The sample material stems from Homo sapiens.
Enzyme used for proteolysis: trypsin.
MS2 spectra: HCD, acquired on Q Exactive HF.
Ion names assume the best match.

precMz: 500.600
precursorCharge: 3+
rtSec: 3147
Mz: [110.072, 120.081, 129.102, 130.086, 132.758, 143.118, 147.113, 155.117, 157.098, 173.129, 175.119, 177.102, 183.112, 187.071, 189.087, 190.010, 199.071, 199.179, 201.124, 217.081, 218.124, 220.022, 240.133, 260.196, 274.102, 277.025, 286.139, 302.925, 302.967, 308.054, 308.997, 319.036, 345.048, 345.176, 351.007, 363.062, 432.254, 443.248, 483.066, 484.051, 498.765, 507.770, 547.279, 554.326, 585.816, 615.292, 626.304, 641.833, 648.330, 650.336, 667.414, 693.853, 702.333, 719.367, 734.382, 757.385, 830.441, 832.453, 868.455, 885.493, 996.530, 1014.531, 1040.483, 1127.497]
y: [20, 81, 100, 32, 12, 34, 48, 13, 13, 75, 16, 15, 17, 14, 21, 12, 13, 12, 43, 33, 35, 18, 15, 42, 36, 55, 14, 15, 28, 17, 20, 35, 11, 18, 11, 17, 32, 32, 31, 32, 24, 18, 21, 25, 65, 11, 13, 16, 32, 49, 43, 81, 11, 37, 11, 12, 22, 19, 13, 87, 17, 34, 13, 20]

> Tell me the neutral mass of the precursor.
1498.778 Da [(m/z − 1.00728) × 3].

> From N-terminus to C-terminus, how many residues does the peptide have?
13 amino acid residues.

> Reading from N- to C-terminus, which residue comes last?
Lysine, symbol K.

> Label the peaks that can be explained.
147.113 y1 +K | 260.196 y2 +L | 885.493 y7 | 443.248 y7^2 | 1014.531 y8 +E | 507.770 y8^2 | 585.816 y10^2 +GV | 650.336 y11^2 +E | 693.853 y12^2 +S | 201.124 b2 +LS | 615.292 b6 | 129.102 y1-H2O | 130.086 y1-NH3 | 868.455 y7-NH3 | 996.530 y8-H2O | 498.765 y8-H2O^2 | 641.833 y11-NH3^2 | 183.112 b2-H2O | 547.279 b10-H2O^2 | 173.129 a2 | 274.102 int. SEG | 286.139 int. EGV | 626.304 int. PWRGQ(deam)

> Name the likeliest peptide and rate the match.
LSEGVEPWRGQ(deam)LK (confidence 95%)

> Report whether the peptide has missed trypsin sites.
n = 1; after R9.

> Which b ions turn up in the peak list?
b2 and b6.